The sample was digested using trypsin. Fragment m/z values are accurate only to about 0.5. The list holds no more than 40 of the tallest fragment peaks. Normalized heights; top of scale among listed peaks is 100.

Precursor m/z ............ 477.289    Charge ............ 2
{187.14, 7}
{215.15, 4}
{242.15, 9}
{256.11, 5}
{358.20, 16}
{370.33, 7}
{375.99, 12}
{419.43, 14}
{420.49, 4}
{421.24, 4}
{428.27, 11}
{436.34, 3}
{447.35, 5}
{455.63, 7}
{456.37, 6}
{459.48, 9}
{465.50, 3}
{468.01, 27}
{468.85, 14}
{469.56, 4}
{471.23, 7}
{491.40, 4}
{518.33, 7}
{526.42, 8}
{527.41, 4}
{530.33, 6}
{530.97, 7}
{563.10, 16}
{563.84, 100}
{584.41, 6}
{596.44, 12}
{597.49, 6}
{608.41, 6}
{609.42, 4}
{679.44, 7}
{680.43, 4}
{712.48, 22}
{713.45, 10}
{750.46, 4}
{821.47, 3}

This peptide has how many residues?
8 residues.

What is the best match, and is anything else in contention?
#1 LQQLLPNK: 0.99

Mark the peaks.
y3: 358.20
y4: 471.23
y5: 584.41
y6: 712.48
b2: 242.15
b3: 370.33
b5: 596.44
b5 isotope: 597.49
y6 isotope: 713.45

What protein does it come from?
Uncharacterized protein (CHLRE_02g080400v5, A0A2K3E0F9), residues 148 to 155.

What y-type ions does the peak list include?
y3, y4, y5 and y6.

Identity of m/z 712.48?
It is y6 at m/z 712.48: the last 6 residues (QLLPNK), charge 1+.